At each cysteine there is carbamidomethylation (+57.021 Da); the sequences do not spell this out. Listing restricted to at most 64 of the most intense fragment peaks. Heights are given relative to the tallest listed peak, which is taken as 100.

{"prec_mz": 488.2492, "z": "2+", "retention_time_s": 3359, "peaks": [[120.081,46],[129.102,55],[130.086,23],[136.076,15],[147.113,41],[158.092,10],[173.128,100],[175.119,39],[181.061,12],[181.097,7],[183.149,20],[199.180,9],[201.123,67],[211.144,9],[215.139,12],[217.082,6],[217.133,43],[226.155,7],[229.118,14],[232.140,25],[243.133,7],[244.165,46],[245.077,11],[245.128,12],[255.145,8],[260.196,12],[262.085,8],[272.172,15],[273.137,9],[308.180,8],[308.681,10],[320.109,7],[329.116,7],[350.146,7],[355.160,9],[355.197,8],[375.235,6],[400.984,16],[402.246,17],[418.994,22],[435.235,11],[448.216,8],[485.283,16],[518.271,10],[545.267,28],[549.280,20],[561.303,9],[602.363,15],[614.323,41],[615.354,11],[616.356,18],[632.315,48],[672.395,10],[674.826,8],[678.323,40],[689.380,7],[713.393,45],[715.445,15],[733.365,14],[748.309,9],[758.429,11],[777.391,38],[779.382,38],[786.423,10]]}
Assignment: LEDMQALR [uncertain] or GDMDISLPK [outside chance]
Observed mass: 974.484 Da
Annotated peaks for the first candidate:
175.119: y1
733.365: y6
243.133: b2
158.092: y1-NH3
215.139: a2

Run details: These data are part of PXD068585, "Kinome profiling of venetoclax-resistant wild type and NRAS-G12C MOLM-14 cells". Source organism: Homo sapiens. The study asks how acute myeloid leukemia cells become resistant to venetoclax and gilteritinib, with RAS pathway stimulation as the suspected cause. Kinome profiling by multiplexed kinase inhibitor bead enrichment compared MOLM-14 cells with wild type or G12C-mutant NRAS, either treatment-naive or venetoclax resistant. The sample: strain: MOLM-14; material: cells; genotype: NRAS G12C; extract: multiplexed kinase inhibitor bead enrichment. The sample was digested using trypsin. Data were collected with HCD fragmentation on Q Exactive HF.